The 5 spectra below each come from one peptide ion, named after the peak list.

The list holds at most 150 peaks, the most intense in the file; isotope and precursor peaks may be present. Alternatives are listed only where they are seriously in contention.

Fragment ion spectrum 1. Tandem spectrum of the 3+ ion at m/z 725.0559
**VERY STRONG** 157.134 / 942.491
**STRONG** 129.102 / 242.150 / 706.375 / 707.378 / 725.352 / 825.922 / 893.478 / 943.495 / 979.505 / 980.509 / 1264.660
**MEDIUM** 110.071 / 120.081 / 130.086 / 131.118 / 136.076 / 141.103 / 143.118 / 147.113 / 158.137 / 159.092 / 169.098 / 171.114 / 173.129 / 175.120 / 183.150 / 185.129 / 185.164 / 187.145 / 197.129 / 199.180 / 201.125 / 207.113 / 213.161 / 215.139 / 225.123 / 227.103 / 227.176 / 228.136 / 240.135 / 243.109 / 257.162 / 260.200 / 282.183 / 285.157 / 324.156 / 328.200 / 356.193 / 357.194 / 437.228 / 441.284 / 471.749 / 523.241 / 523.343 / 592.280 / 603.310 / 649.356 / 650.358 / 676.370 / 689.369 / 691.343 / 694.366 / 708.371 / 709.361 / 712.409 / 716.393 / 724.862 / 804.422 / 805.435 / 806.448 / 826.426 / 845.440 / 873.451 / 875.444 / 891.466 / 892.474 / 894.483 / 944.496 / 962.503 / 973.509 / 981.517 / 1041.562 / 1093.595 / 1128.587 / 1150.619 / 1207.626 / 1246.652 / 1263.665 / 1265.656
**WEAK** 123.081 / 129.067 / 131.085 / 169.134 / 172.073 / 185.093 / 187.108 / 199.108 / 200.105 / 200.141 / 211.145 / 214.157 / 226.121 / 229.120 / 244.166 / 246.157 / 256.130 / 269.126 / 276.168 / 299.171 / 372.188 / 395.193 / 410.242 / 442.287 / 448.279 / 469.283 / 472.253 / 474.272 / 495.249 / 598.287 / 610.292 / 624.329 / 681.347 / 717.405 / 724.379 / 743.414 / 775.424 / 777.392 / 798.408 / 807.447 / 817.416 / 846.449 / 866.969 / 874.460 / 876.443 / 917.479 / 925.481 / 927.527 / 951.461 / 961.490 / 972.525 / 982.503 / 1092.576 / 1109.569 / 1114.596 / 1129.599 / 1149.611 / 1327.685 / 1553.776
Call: LQPALPPEAQSVPELEEVAR
Estimated probability: 99%
Peak labels: y_1 (175.120) | y_2 (246.157) | y_4 (474.272) | y_5 (603.310) | y_6 (716.393) | y_7 (845.440) | y_8 (942.491) | y_8²⁺ (471.749) | y_9 (1041.562) | y_10 (1128.587) | y_12 (1327.685) | y_14 (1553.776) | y_14²⁺ (777.392) | y_15²⁺ (825.922) | b_2 (242.150) | b_4 (410.242) | y_3-NH3 (328.200) | y_4-NH3²⁺ (229.120) | y_15-NH3²⁺ (817.416) | y_16-H2O²⁺ (873.451) | b_2-NH3 (225.123) | b_11-H2O (1114.596) | a_2 (214.157) | internal-PAL (282.183) | internal-PPE (324.156) | internal-PPEA (395.193) | y_8²⁺ 13C (472.253) | y_15²⁺ 13C (826.426) | y_7 13C (846.449) | y_8 13C (943.495) | y_8 13C2 (944.496) | y_10 13C (1129.599)

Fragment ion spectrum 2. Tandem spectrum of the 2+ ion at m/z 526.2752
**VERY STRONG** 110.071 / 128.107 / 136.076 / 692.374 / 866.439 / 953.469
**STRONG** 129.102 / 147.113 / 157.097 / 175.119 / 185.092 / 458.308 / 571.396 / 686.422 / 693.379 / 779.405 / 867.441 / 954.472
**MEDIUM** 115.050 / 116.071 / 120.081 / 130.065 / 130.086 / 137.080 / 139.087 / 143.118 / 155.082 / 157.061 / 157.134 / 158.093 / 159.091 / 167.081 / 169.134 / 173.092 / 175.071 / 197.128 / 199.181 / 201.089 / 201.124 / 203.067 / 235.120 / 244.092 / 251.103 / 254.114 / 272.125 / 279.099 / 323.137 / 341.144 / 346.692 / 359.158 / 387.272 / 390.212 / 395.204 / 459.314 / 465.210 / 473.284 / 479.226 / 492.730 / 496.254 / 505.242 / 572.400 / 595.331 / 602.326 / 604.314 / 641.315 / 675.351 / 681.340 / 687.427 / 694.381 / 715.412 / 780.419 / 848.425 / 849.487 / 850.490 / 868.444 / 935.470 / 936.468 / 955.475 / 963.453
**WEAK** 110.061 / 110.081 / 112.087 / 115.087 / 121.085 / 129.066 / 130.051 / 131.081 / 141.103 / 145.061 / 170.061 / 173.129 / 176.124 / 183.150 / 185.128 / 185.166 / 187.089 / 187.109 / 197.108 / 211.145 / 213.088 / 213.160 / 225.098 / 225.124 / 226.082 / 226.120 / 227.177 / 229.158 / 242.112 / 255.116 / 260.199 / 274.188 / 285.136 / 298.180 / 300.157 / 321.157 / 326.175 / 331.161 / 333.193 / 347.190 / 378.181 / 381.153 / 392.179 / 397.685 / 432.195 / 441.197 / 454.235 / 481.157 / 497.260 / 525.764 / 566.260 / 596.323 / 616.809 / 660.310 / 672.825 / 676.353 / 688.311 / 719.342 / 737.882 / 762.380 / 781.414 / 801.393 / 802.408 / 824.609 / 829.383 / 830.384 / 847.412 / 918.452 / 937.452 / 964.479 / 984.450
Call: SDYDIALVR
Estimated probability: 99%
Peak labels: y_1 (175.119) | y_2 (274.188) | y_3 (387.272) | y_4 (458.308) | y_5 (571.396) | y_6 (686.422) | y_7 (849.487) | b_2 (203.067) | b_4 (481.157) | y_1-NH3 (158.093) | a_2 (175.071) | imm(R-NH3) (112.087) | imm(Y) (136.076) | imm(Y) 13C (137.080) | y_1 13C (176.124) | y_4 13C (459.314) | y_5 13C (572.400) | y_6 13C (687.427) | y_7 13C (850.490)

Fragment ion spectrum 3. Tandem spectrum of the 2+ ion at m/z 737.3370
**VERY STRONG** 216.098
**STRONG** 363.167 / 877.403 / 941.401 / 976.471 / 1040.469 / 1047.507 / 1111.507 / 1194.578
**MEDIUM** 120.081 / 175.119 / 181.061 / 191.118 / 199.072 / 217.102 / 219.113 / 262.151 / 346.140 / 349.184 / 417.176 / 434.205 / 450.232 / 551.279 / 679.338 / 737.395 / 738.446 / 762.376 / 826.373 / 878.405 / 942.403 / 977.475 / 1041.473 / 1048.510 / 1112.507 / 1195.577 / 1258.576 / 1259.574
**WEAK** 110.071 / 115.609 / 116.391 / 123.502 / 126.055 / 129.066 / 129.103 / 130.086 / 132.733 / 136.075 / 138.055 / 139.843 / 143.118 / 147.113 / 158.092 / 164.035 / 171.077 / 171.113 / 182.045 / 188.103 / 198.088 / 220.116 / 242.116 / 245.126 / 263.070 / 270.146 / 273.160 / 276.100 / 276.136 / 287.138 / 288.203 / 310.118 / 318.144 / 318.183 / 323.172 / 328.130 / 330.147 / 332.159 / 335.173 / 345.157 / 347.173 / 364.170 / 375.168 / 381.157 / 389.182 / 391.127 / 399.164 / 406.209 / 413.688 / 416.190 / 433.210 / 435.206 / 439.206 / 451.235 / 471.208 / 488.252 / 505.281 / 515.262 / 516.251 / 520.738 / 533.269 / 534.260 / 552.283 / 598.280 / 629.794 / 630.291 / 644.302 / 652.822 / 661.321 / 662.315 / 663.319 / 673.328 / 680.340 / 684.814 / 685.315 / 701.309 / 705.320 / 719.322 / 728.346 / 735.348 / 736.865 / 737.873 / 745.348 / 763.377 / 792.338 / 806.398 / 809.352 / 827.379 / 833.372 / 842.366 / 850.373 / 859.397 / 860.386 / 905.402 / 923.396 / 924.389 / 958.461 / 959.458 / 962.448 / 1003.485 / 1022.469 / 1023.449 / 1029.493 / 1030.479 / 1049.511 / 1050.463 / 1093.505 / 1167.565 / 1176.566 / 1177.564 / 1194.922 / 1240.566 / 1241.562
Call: SQFAVDM[Oxidation]QTTSSR
Estimated probability: 99%
Peak labels: y_1 (175.119) | y_2 (262.151) | y_3 (349.184) | y_4 (450.232) | y_5 (551.279) | y_6 (679.338) | y_7 (826.373) | y_7²⁺ (413.688) | y_8 (941.401) | y_8²⁺ (471.208) | y_9 (1040.469) | y_9²⁺ (520.738) | y_10 (1111.507) | y_11 (1258.576) | y_11²⁺ (629.794) | b_2 (216.098) | b_3 (363.167) | b_4 (434.205) | b_5 (533.269) | b_8 (923.396) | y_1-NH3 (158.092) | y_2-NH3 (245.126) | y_3-NH3 (332.159) | y_6-H2O (661.321) | y_6-NH3 (662.315) | y_7-CH4SO (762.376) | y_7-NH3 (809.352) | y_8-CH4SO (877.403) | y_8-CH4SO²⁺ (439.206) | y_9-CH4SO (976.471) | y_9-NH3 (1023.449) | y_10-CH4SO (1047.507) | y_10-H2O (1093.505) | y_11-CH4SO (1194.578) | y_11-H2O (1240.566) | y_12-H2O²⁺ (684.814) | b_2-H2O (198.088) | b_2-NH3 (199.072) | b_3-H2O (345.157) | b_3-NH3 (346.140) | b_4-H2O (416.190) | b_4-NH3 (417.176) | b_5-H2O (515.262) | b_5-NH3 (516.251) | b_8-CH4SO (859.397) | a_2 (188.103) | a_3 (335.173) | a_4 (406.209) | a_5 (505.281) | internal-AV-CO (143.118) | internal-AV (171.113) | internal-FA-CO (191.118) | internal-FA (219.113) | internal-DM[Oxidation] (263.070) | internal-M[Oxidation]Q (276.100) | internal-QF (276.136) | internal-FAV (318.183) | internal-QFA (347.173) | internal-DM[Oxidation]Q (391.127) | internal-FAVD (433.210) | imm(F) (120.081) | b_2 13C (217.102) | internal-FA 13C (220.116) | b_3 13C (364.170) | b_4 13C (435.206) | y_4 13C (451.235) | y_5 13C (552.283) | y_11²⁺ 13C (630.291) | y_6-NH3 13C (663.319) | y_6 13C (680.340) | y_12-H2O²⁺ 13C (685.315) | y_7-CH4SO 13C (763.377) | y_7 13C (827.379) | y_8-CH4SO 13C (878.405) | y_8 13C (942.403) | y_9-CH4SO 13C (977.475) | y_9 13C (1041.473) | y_10-CH4SO 13C (1048.510) | y_10-CH4SO 13C2 (1049.511) | y_10 13C (1112.507) | y_11-CH4SO 13C (1195.577) | y_11-H2O 13C (1241.562) | y_11 13C (1259.574)

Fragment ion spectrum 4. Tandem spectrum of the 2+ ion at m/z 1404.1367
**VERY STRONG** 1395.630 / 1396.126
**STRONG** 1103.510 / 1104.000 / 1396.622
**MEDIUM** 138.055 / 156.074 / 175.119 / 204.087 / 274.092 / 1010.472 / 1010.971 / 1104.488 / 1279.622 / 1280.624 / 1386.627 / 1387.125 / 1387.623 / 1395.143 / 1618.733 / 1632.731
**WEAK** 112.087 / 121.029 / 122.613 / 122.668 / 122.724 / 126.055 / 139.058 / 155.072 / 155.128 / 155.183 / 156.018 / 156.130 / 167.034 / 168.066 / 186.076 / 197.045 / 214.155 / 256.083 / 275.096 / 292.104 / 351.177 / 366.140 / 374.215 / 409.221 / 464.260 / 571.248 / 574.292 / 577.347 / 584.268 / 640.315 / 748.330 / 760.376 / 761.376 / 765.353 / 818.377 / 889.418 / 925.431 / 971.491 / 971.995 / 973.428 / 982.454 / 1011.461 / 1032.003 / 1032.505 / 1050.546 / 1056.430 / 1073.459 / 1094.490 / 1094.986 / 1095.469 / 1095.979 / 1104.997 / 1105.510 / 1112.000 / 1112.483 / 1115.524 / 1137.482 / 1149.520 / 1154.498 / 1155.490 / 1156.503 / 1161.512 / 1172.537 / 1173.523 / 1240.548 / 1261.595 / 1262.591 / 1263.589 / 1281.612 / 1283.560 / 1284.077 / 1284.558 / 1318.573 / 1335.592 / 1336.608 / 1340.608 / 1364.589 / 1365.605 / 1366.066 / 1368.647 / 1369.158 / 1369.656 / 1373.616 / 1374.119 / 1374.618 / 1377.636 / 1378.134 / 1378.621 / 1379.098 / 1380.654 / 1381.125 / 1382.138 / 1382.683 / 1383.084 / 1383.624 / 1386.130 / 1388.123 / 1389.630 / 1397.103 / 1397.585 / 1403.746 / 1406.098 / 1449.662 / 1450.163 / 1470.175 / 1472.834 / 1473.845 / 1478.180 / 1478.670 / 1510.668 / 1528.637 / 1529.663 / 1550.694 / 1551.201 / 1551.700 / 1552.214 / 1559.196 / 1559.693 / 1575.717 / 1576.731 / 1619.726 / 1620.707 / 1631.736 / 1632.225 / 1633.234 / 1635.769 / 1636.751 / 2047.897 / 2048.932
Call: QISGTDGEGNNVPSGDFSREWAEAQR
Estimated probability: 90%
Peak labels: y_1 (175.119) | y_3 (374.215) | y_5 (574.292) | y_6 (760.376) | y_7 (889.418) | y_10 (1279.622) | y_14 (1635.769) | y_14²⁺ (818.377) | y_18²⁺ (1010.472) | y_20²⁺ (1103.510) | y_24²⁺ (1283.560) | b_11 (1073.459) | b_12 (1172.537) | b_16 (1528.637) | b_20 (2047.897) | y_9-NH3 (1115.524) | y_10-H2O (1261.595) | y_10-NH3 (1262.591) | y_11-NH3 (1377.636) | y_14-NH3 (1618.733) | y_17-NH3²⁺ (973.428) | y_20-H2O²⁺ (1094.490) | y_20-NH3²⁺ (1094.986) | b_6-H2O (584.268) | b_11-NH3 (1056.430) | b_12-H2O (1154.498) | b_12-NH3 (1155.490) | b_16-H2O (1510.668) | a_2 (214.155) | precursor-H2O²⁺ (1395.143) | precursor-NH3²⁺ (1395.630) | imm(R-NH3) (112.087) | y_6 13C (761.376) | y_18²⁺ 13C (1010.971) | y_10-NH3 13C (1263.589) | y_10 13C (1280.624) | precursor-NH3²⁺ 13C (1396.126) | precursor-NH3²⁺ 13C2 (1396.622) | y_14-NH3 13C (1619.726)

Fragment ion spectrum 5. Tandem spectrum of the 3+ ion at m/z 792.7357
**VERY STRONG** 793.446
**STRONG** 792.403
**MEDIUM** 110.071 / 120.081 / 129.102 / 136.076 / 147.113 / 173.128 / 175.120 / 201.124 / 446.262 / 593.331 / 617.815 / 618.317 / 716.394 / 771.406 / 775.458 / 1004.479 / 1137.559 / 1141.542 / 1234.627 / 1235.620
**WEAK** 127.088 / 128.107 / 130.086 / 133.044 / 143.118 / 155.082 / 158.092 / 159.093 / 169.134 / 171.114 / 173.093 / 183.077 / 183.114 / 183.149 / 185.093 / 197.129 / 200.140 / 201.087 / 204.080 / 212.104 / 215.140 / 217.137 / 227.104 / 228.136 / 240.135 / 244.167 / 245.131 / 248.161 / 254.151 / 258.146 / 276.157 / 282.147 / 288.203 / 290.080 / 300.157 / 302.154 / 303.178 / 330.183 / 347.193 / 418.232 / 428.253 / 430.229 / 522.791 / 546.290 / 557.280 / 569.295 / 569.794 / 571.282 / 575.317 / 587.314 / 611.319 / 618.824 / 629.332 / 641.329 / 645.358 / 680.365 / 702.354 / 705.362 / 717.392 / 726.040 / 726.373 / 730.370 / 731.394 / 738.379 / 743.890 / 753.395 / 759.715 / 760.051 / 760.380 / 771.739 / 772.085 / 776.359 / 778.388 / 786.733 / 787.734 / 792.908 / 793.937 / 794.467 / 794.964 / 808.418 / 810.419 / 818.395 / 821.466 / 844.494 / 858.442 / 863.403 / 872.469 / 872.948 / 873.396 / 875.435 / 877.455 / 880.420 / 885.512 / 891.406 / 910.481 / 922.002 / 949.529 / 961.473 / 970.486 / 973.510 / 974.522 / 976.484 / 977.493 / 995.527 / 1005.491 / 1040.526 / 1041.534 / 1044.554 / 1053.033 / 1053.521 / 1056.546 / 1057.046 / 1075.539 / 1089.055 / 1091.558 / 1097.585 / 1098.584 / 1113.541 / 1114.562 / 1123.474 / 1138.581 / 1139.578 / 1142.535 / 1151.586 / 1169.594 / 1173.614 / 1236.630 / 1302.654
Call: VTADM[Oxidation]VKEALEEAEKAQVAAEK
Estimated probability: 99%
Peak labels: y_1 (147.113) | y_2 (276.157) | y_3 (347.193) | y_4 (418.232) | y_6 (645.358) | y_7 (716.394) | y_8 (844.494) | y_10 (1044.554) | y_10²⁺ (522.791) | y_11 (1173.614) | y_11²⁺ (587.314) | y_12 (1302.654) | y_14²⁺ (743.890) | y_15²⁺ (808.418) | y_16²⁺ (872.469) | y_17²⁺ (922.002) | y_18²⁺ (995.527) | y_19²⁺ (1053.033) | y_20³⁺ (726.040) | y_21³⁺ (759.715) | b_2 (201.124) | b_9 (961.473) | b_13²⁺ (702.354) | y_1-H2O (129.102) | y_1-NH3 (130.086) | y_2-H2O (258.146) | b_2-H2O (183.114) | b_3-H2O (254.151) | b_6-CH4SO (569.295) | b_8-NH3 (873.396) | b_10-H2O (1056.546) | a_2 (173.128) | a_3 (244.167) | precursor-CH4SO³⁺ (771.406) | precursor-H2O³⁺ (786.733) | internal-VKEA (428.253) | y_7 13C (717.392) | y_20³⁺ 13C (726.373) | y_21³⁺ 13C (760.051) | y_21³⁺ 13C2 (760.380) | precursor-CH4SO³⁺ 13C (771.739)

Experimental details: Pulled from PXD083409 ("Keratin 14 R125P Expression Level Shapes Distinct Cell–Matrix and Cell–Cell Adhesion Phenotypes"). Sample source (organism): Homo sapiens. Proteolysis was carried out with trypsin. What were the spectra measured on? Q Exactive HF.